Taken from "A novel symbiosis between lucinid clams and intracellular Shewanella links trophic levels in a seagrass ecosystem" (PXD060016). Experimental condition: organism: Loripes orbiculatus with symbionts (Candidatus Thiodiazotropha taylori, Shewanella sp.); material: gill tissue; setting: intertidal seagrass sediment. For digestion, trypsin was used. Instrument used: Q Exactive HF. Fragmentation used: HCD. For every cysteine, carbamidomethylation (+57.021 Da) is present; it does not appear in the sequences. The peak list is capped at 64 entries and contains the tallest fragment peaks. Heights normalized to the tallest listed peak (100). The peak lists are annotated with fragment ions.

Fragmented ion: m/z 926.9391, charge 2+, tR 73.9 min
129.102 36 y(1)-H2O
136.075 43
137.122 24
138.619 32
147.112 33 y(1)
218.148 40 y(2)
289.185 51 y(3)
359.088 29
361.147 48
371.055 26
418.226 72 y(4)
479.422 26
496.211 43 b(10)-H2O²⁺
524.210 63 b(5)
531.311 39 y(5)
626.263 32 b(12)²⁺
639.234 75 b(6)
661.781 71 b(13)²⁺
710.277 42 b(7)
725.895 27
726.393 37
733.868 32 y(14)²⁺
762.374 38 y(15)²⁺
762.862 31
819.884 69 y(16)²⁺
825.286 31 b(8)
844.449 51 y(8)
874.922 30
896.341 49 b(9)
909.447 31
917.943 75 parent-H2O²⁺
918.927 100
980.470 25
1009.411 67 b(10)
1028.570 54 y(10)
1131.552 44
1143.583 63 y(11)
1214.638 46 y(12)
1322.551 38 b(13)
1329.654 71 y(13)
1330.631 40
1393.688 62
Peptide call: DVDGHDADAINQAIEAAK (prob. 99%)
Calculated monoisotopic mass: 1851.8599 Da
Mass error: +2.0 ppm
Matched intensity: 66%
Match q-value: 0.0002
Protein match: Transketolase (tkt, A0A9E4N6I2)
Stretches of unproven order: D1-V2, N11-Q12